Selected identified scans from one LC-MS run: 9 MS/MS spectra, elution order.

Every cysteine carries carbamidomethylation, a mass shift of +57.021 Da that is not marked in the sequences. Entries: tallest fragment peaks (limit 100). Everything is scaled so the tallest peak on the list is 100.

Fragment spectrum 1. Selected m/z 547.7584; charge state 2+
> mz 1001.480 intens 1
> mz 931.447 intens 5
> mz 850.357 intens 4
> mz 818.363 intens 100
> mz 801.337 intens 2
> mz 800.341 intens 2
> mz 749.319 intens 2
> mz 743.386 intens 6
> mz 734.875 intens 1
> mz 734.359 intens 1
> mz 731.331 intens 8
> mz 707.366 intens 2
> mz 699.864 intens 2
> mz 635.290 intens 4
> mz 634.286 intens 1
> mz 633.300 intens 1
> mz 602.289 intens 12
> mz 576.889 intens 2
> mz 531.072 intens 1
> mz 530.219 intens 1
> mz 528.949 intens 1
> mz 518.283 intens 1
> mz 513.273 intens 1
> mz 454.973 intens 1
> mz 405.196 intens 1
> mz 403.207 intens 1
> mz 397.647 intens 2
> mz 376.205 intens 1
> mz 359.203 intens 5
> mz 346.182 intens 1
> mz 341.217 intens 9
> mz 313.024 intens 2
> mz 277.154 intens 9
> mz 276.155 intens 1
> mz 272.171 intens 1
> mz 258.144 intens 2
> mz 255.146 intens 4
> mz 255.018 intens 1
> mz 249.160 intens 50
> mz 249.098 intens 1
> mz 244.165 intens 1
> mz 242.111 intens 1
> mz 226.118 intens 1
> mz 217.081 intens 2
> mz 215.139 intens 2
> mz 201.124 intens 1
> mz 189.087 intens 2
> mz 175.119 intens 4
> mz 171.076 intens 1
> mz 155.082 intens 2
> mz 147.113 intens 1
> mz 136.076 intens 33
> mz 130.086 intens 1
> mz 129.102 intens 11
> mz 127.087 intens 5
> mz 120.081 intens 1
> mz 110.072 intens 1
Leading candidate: YISENESPR (prob. 99%)
PTMs: none | Chemical formula: C46H71N13O18 | Theoretical neutral mass: 1093.5040 Da | Bonds covered: 7 of 8 | Protein match: Ubiquitin carboxyl-terminal hydrolase 1 (USP1, O94782) | Location: 321-329
Identified fragments:
immonium Y	136.076
y1	175.119
internal SE-CO	189.087
internal IS	201.124
internal SE	217.081
a2	249.160
y2-NH3	255.146
y2	272.171
b2	277.154
y3	359.203
y5	602.289
y6	731.331
y7-NH3	801.337
y7	818.363
y8	931.447

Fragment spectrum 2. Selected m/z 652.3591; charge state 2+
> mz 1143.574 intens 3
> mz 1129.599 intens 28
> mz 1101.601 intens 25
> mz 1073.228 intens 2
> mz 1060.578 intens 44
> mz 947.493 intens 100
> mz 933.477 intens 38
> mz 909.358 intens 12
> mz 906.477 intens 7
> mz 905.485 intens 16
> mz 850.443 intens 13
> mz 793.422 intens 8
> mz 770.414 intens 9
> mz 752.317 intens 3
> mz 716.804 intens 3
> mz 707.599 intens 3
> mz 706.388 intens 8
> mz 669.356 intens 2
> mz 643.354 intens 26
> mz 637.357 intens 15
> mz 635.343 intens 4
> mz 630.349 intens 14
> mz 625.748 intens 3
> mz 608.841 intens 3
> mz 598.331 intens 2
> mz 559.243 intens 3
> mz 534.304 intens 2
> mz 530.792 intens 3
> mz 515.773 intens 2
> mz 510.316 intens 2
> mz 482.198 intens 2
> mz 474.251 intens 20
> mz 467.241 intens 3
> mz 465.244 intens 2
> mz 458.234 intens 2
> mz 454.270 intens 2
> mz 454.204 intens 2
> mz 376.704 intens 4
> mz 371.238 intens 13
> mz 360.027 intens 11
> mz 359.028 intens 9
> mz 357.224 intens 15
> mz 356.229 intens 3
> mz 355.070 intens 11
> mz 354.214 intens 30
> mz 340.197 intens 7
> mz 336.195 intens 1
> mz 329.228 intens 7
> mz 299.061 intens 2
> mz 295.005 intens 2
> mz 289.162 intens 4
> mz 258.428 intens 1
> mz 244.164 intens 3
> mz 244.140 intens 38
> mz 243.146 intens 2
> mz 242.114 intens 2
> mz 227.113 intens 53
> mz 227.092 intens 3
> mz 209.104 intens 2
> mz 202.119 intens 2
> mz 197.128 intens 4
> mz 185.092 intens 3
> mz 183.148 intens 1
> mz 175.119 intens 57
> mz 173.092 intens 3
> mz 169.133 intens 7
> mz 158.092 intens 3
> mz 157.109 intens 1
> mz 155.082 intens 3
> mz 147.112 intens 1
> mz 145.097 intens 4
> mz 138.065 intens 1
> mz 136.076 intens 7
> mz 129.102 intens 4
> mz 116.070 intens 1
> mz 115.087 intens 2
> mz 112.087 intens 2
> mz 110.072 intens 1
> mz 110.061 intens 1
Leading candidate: SRLPGSATYPVR (prob. 99%)
PTMs: none | Chemical formula: C57H94N18O17 | Theoretical neutral mass: 1302.7044 Da | Bonds covered: 11 of 11 | Protein match: Suppressor of cytokine signaling 6 (SOCS6, O14544) | Location: 475-486
Identified fragments:
immonium R-NH3	112.087
immonium Y	136.076
internal AT-CO	145.097
internal PG	155.082
y1-H2O	157.109
y1-NH3	158.092
internal PV-CO	169.133
internal AT	173.092
y1	175.119
internal PV	197.128
b2-NH3	227.113
internal PGS	242.114
b2	244.140
a3	329.228
b3-NH3	340.197
y3-NH3	354.214
b3	357.224
y3	371.238
b8-H2O++	376.704
b9-H2O++	458.234
y9-H2O++	465.244
b9++	467.241
y9++	474.251
b10++	515.773
y10++	530.792
y4	534.304
b6	598.331
y11++	608.841
y5	635.343
precursor-H2O++	643.354
y6	706.388
b8	770.414
y7	793.422
y8	850.443
a9	905.485
b9	933.477
y9	947.493
y10	1060.578
a11	1101.601
b11	1129.599

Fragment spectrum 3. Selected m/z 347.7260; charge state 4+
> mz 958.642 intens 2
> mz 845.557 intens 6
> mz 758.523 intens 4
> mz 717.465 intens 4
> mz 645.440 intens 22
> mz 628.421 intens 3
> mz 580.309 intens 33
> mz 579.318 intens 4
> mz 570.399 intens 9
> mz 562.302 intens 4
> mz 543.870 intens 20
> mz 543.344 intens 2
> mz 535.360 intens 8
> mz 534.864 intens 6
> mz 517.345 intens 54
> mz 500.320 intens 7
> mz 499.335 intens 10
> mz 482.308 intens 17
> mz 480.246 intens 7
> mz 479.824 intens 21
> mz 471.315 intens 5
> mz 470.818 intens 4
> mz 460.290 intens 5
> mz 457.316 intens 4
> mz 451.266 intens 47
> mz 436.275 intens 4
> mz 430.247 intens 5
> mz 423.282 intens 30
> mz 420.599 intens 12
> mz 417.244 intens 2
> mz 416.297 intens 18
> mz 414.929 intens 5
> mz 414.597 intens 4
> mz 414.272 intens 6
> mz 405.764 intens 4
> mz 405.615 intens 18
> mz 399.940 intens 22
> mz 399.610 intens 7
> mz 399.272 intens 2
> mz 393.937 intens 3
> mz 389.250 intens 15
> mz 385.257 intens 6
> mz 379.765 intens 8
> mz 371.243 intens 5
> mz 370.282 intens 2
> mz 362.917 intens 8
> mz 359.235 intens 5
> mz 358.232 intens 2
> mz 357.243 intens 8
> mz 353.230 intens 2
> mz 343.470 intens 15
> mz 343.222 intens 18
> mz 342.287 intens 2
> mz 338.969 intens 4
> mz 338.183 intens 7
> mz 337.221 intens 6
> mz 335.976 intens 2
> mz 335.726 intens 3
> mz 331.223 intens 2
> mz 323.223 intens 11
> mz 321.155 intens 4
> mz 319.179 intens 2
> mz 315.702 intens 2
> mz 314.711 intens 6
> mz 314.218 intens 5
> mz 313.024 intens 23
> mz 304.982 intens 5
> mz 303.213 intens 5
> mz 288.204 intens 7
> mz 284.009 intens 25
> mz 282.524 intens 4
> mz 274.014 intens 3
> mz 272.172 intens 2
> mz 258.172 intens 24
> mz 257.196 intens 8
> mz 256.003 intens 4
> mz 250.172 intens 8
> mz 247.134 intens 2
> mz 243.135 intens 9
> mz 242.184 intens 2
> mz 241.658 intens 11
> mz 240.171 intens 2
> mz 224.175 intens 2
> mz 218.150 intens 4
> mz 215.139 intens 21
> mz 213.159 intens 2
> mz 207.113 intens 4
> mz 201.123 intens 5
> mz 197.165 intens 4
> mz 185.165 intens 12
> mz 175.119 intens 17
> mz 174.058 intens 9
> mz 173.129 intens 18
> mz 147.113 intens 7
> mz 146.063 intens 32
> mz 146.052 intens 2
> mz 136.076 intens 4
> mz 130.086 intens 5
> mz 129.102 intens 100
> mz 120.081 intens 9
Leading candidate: (+42.01)-MKKISLKTLRK (prob. 99%)
PTMs: acetylation on the N-terminus | Chemical formula: C62H118N18O15S | Theoretical neutral mass: 1386.8745 Da | Bonds covered: 10 of 10 | Protein match: Suppressor of cytokine signaling 6 (SOCS6, O14544) | Location: 1-11
Identified fragments:
y1-H2O	129.102
y1-NH3	130.086
a1	146.063
y1	147.113
internal IS-CO	173.129
b1	174.058
internal IS	201.123
b3-NH3++	207.113
internal TL	215.139
internal KI	242.184
y4-H2O++	250.172
internal KK	257.196
b4++	272.172
y7+++	282.524
y2	303.213
y5-H2O++	314.218
y5-NH3++	314.711
y5++	323.223
precursor-H2O++++	343.222
precursor-NH3++++	343.470
internal TLR-H2O	353.230
y9+++	362.917
internal KKI	370.282
internal TLR	371.243
y6++	379.765
y3-NH3	399.272
y10+++	405.615
y7-H2O++	414.272
b10+++	414.597
b10+++ M+1	414.929
y3	416.297
y7++	423.282
b3	430.247
b7++	436.275
internal KKIS	457.316
y8-H2O++	470.818
y8-NH3++	471.315
y8++	479.824
y4-H2O	499.335
y4-NH3	500.320
y4	517.345
y9-H2O++	534.864
y9-NH3++	535.360
b9++	543.344
y9++	543.870
y5	645.440
y6	758.523
y7	845.557
y8	958.642

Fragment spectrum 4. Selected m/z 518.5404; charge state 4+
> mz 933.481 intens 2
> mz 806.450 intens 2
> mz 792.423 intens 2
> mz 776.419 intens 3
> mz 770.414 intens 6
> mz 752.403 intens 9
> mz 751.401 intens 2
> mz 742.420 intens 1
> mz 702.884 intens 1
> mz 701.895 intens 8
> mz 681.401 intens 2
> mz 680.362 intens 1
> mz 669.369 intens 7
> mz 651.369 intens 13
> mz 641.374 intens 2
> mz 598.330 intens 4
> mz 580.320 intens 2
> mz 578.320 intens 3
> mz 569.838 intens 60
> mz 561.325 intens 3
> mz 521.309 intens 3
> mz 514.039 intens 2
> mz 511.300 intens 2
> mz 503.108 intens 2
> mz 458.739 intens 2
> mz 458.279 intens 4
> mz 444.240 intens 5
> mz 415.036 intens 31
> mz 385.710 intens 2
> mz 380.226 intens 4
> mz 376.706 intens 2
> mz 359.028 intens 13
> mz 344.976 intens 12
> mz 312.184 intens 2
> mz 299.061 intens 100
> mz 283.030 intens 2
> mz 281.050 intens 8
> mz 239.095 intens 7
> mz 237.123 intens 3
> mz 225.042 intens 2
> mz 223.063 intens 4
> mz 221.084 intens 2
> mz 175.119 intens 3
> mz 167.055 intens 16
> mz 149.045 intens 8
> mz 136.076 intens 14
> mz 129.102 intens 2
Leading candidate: SRLPGSATYPVRLTNPVSR (prob. 90%)
PTMs: none | Chemical formula: C90H151N29O27 | Theoretical neutral mass: 2070.1334 Da | Bonds covered: 7 of 18 | Protein match: Suppressor of cytokine signaling 6 (SOCS6, O14544) | Location: 475-493
Identified fragments:
immonium Y	136.076
y1	175.119
b8-H2O++	376.706
y10+++	380.226
b8++	385.710
b5	511.300
precursor-H2O++++	514.039
y9++	521.309
y10-NH3++	561.325
y10++	569.838
b6-H2O	580.320
b6	598.330
a7	641.374
y11++	651.369
b7	669.369
internal PVRLTN	681.401
y12++	701.895
a8	742.420
b8-H2O	752.403
b8	770.414
b9	933.481

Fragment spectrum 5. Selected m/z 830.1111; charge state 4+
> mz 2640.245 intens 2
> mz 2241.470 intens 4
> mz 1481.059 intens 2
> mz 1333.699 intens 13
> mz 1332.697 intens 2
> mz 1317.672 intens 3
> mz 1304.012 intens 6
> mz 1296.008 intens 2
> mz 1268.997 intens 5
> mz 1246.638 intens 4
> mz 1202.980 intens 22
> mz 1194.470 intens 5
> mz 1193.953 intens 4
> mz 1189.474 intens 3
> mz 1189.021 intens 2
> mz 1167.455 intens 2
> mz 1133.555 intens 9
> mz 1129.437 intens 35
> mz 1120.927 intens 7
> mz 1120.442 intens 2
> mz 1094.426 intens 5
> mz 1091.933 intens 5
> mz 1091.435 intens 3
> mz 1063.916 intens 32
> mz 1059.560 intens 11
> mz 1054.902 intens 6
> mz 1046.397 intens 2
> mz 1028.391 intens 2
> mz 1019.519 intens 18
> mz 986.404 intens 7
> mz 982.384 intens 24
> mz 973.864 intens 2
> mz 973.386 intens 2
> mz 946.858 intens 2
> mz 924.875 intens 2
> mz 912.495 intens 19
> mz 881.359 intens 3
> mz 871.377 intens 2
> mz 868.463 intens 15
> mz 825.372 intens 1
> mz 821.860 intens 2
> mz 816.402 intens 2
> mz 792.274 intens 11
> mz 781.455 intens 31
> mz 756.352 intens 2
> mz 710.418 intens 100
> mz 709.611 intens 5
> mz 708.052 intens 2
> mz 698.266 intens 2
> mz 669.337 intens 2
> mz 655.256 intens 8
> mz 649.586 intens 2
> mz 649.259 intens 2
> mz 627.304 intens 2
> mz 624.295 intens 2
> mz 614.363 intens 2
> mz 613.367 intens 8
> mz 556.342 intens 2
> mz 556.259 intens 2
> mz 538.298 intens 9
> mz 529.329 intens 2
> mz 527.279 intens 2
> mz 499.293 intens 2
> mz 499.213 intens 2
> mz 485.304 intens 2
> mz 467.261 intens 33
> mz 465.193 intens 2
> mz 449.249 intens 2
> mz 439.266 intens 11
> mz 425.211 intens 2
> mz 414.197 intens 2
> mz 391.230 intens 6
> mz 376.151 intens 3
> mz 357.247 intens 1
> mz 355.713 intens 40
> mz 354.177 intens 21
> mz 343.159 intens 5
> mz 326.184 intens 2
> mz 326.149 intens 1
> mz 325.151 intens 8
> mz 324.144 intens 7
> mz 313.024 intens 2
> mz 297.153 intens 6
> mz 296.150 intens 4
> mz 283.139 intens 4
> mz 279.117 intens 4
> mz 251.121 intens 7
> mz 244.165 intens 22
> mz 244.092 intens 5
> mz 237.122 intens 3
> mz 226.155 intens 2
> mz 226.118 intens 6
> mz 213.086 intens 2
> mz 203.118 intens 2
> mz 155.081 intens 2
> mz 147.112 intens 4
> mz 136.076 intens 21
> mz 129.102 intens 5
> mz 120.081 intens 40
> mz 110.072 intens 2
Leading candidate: APDTNKEDDSKDNDSESDYMFMAPGAGAIPK picked at isotope +1 (prob. 90%)
PTMs: none | Chemical formula: C138H210N36O55S2 | Theoretical neutral mass: 3315.4184 Da | Bonds covered: 19 of 30 | Protein match: Insulin receptor substrate 4 (IRS4, O14654) | Location: 761-791
Identified fragments:
immonium F	120.081
y1-H2O	129.102
immonium Y	136.076
y1	147.112
internal PG	155.081
internal PD	213.086
internal APG	226.118
y2-H2O	226.155
y2	244.165
internal MF-CO	251.121
internal MF	279.117
internal PGAG	283.139
internal APGA	297.153
internal PGAGA	354.177
y8++	355.713
y3	357.247
y9++	391.230
internal PGAGAI	467.261
y5	485.304
b5	499.213
y6	556.342
y7	613.367
b6	627.304
b18+++	655.256
b19+++	709.611
y8	710.418
b7	756.352
y9	781.455
b8	871.377
b16++	881.359
y10	912.495
b17++	924.875
b18-H2O++	973.386
b18-NH3++	973.864
b18++	982.384
b9	986.404
b19-H2O++	1054.902
y11	1059.560
b19++	1063.916
b20-H2O++	1120.442
b20-NH3++	1120.927
b20++	1129.437
b21-H2O++	1193.953
b21-NH3++	1194.470
b21++	1202.980
b23++	1304.012

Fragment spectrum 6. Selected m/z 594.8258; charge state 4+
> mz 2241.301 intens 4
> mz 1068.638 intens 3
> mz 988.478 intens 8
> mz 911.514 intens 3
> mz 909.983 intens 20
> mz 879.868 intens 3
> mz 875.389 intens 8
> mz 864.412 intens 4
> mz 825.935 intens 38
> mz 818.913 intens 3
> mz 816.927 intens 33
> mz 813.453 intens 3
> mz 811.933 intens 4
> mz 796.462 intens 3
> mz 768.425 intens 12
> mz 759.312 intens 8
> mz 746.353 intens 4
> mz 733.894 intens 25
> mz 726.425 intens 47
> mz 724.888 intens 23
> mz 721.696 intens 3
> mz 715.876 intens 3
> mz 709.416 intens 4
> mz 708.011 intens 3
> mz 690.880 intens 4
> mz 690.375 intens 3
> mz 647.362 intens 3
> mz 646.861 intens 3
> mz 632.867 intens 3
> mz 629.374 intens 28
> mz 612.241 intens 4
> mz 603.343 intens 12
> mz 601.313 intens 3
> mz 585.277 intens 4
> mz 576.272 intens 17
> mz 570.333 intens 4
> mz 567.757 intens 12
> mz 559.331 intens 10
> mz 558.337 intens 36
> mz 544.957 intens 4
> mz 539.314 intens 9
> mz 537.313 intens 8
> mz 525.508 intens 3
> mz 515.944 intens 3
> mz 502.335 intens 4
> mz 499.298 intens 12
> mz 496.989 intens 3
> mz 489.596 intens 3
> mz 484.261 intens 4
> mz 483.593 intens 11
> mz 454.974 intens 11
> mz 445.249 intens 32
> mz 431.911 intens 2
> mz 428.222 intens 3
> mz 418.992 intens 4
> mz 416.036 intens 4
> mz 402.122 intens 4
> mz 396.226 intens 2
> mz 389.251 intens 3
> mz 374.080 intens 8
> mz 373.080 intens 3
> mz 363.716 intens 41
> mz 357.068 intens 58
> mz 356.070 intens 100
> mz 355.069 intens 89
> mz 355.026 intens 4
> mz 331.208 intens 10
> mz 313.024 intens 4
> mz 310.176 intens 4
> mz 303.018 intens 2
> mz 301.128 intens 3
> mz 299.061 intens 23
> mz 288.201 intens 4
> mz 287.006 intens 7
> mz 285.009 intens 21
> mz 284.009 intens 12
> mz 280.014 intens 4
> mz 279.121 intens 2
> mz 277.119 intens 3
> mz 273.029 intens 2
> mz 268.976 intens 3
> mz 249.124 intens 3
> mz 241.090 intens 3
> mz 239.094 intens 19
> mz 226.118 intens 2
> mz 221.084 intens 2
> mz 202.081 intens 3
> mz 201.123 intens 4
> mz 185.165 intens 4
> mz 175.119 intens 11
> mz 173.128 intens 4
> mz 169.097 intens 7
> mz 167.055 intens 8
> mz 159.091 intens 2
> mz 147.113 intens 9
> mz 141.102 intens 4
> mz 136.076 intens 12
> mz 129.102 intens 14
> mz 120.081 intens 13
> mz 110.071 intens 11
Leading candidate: (+42.01)-MEVRVKALVHSSSPSPALNGVR (prob. 99%)
PTMs: acetylation on the N-terminus | Chemical formula: C102H174N32O31S | Theoretical neutral mass: 2375.2743 Da | Bonds covered: 12 of 21 | Protein match: Suppressor of cytokine signaling 6 (SOCS6, O14544) | Location: 151-172
Identified fragments:
immonium H	110.071
y1	175.119
y3	331.208
y7++	363.716
internal PALN	396.226
y4-NH3	428.222
y4	445.249
b13+++	489.596
y5	558.337
b10++	603.343
y6	629.374
b11++	646.861
b11++ M+1	647.362
b12++	690.375
b12++ M+1	690.880
b13-H2O++	724.888
y7	726.425
b13++	733.894
y8	813.453
b15-H2O++	816.927
b15++	825.935
b17++	909.983
b9	1068.638

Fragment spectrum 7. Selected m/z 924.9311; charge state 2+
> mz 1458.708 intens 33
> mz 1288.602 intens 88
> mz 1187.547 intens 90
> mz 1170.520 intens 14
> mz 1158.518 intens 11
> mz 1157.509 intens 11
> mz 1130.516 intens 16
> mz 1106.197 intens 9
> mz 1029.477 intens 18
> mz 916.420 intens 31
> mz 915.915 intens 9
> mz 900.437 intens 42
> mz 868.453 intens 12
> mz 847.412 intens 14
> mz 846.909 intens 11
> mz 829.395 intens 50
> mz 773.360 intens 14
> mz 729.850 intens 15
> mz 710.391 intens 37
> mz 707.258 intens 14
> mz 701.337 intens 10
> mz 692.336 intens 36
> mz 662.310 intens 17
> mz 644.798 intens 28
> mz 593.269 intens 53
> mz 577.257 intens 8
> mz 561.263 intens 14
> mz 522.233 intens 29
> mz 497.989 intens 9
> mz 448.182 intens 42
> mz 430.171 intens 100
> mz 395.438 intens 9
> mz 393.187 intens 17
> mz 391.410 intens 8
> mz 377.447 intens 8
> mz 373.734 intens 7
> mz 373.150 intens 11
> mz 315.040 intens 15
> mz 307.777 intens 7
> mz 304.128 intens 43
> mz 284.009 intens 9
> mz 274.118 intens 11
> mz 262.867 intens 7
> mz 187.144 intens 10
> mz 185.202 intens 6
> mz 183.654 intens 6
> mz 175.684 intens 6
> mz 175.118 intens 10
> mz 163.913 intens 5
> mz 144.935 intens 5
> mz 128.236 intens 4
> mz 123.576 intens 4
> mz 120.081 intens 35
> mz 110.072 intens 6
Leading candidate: (+42.01)-NFSGLTGTEAHVAESMR (prob. 99%)
PTMs: acetylation on the N-terminus | Chemical formula: C77H121N23O28S | Theoretical neutral mass: 1847.8472 Da | Bonds covered: 15 of 16 | Protein match: Suppressor of cytokine signaling 6 (SOCS6, O14544) | Location: 325-341
Identified fragments:
immonium H	110.072
immonium F	120.081
y1	175.118
b2	304.128
b3-H2O	373.150
y3	393.187
b4-H2O	430.171
b4	448.182
y4	522.233
b5	561.263
y5	593.269
y12++	644.798
b6	662.310
y6	692.336
y13++	701.337
y14++	729.850
y15++	773.360
y7	829.395
y16++	846.909
y16++ M+1	847.412
y8	900.437
precursor-H2O++	915.915
precursor-NH3++	916.420
y9	1029.477
y10	1130.516
b11	1157.509
b11 M+1	1158.518
y11-NH3	1170.520
y11	1187.547
y12	1288.602
y14	1458.708

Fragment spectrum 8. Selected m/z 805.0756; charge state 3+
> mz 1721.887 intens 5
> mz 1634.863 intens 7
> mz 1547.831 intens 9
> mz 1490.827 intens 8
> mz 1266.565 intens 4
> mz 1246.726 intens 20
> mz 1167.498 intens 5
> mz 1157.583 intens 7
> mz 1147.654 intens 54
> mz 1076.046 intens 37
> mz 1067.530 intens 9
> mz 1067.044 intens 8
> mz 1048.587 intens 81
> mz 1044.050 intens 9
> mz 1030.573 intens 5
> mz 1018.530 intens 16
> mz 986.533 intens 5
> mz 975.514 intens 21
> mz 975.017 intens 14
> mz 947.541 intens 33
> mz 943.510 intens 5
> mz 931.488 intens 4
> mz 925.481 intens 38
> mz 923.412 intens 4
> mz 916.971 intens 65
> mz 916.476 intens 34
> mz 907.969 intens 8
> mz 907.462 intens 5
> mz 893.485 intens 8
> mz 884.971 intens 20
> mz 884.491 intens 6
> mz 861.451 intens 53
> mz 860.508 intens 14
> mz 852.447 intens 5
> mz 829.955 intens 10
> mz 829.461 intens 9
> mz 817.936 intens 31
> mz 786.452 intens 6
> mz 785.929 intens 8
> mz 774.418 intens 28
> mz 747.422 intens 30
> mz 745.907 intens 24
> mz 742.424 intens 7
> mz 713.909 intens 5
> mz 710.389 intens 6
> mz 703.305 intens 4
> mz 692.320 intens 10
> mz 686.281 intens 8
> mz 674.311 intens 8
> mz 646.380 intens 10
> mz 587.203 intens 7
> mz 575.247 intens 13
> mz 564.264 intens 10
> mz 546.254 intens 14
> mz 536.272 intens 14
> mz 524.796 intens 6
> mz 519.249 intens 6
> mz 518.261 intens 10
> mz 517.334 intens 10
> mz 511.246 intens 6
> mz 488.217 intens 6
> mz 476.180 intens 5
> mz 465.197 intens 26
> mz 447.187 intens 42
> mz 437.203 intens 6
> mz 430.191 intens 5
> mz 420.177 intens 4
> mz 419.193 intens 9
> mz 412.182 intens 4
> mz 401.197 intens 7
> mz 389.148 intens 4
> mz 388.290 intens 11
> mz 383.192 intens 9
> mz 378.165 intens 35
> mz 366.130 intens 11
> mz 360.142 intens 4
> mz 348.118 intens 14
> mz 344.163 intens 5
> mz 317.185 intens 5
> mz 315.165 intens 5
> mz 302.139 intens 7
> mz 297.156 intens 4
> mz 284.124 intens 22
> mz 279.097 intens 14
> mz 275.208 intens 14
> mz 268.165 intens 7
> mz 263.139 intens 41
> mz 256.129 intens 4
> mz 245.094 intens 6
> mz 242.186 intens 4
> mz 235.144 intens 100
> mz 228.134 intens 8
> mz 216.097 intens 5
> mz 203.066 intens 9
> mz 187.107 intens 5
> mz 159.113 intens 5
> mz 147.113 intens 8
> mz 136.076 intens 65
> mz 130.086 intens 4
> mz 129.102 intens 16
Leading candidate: VYDSVQSSGPM(+15.99)VVTSLTEELKK (prob. 99%)
PTMs: oxidation on M11 | Chemical formula: C104H173N25O38S | Theoretical neutral mass: 2412.2094 Da | Bonds covered: 20 of 21 | Protein match: Suppressor of cytokine signaling 6 (SOCS6, O14544) | Location: 357-378
Identified fragments:
y1-H2O	129.102
y1-NH3	130.086
immonium Y	136.076
y1	147.113
internal SV-CO	159.113
internal SV	187.107
internal DS	203.066
internal QS	216.097
internal VQ	228.134
a2	235.144
internal LK	242.186
internal PM(+15.99)	245.094
b2	263.139
y2	275.208
internal YD	279.097
internal SVQ-H2O	297.156
internal SVQ	315.165
internal PM(+15.99)V	344.163
internal YDS-H2O	348.118
internal TEE	360.142
internal YDS	366.130
b3	378.165
y3	388.290
internal SGPM(+15.99)	389.148
internal DSVQ	430.191
a4	437.203
b4-H2O	447.187
b4	465.197
y4	517.334
y9++	524.796
a5	536.272
b5-H2O	546.254
b5	564.264
y5	646.380
b6-H2O	674.311
b6	692.320
y13-CH4SO++	713.909
y14-CH4SO++	742.424
y13++	745.907
y6	747.422
y14++	774.418
y15++	817.936
y16-H2O++	852.447
y7	860.508
y16++	861.451
y17-CH4SO++	893.485
y17-H2O++	916.476
y17-NH3++	916.971
b9	923.412
y17++	925.481
y8	947.541
y18++	975.017
y18++ M+1	975.514
y19-CH4SO++	986.533
y19++	1018.530
y9-H2O	1030.573
y20-CH4SO++	1044.050
y9	1048.587
y20-H2O++	1067.044
y20-NH3++	1067.530
y20++	1076.046
y10	1147.654
y21++	1157.583
b11	1167.498
y11	1246.726
b12	1266.565
y14	1547.831
y15	1634.863
y16	1721.887

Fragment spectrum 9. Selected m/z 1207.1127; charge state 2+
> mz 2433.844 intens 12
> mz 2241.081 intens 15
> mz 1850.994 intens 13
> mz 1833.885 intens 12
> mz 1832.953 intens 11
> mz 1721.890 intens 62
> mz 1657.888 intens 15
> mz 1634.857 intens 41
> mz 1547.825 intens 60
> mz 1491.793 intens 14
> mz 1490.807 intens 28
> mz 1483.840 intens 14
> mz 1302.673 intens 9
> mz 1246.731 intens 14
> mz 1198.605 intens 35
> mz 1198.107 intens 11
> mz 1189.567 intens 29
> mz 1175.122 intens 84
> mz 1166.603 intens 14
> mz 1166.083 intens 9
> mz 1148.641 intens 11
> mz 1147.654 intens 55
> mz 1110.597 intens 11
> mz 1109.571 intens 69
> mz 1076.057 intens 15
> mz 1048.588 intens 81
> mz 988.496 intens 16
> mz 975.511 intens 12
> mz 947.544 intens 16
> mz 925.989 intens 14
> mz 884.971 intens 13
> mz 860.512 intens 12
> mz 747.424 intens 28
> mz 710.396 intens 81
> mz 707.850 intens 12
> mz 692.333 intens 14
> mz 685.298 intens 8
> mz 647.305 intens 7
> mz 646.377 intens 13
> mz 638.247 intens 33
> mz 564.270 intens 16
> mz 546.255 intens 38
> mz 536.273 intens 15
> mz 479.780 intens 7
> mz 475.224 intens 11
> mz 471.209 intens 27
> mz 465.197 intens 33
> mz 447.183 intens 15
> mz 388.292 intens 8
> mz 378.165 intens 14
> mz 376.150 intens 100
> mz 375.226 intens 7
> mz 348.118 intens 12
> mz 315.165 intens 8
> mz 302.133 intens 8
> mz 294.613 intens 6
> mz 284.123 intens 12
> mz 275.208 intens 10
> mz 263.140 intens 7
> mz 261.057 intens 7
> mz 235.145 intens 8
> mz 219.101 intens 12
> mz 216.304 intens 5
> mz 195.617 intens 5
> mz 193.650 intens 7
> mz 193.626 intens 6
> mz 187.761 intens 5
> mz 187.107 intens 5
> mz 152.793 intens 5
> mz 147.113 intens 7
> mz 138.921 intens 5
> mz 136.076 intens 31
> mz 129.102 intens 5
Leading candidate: VYDSVQSSGPM(+15.99)VVTSLTEELKK (prob. 99%)
PTMs: oxidation on M11 | Chemical formula: C104H173N25O38S | Theoretical neutral mass: 2412.2094 Da | Bonds covered: 18 of 21 | Protein match: Suppressor of cytokine signaling 6 (SOCS6, O14544) | Location: 357-378
Identified fragments:
y1-H2O	129.102
immonium Y	136.076
y1	147.113
internal SV	187.107
a2	235.145
b2	263.140
y2	275.208
internal DSV-H2O	284.123
internal DSV	302.133
internal SVQ	315.165
b3	378.165
y3	388.292
b4-H2O	447.183
b4	465.197
a5	536.273
b5-H2O	546.255
b5	564.270
y5	646.377
b6	692.333
y6	747.424
y7	860.512
y8	947.544
y9	1048.588
y20++	1076.057
y10	1147.654
precursor-H2O++	1198.107
precursor-NH3++	1198.605
y11	1246.731
y14-CH4SO	1483.840
y13	1490.807
y14	1547.825
y15	1634.857
y16	1721.890
y17-NH3	1832.953

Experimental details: The analysed material came from Homo sapiens. The digestion used trypsin. The fragments were produced by HCD.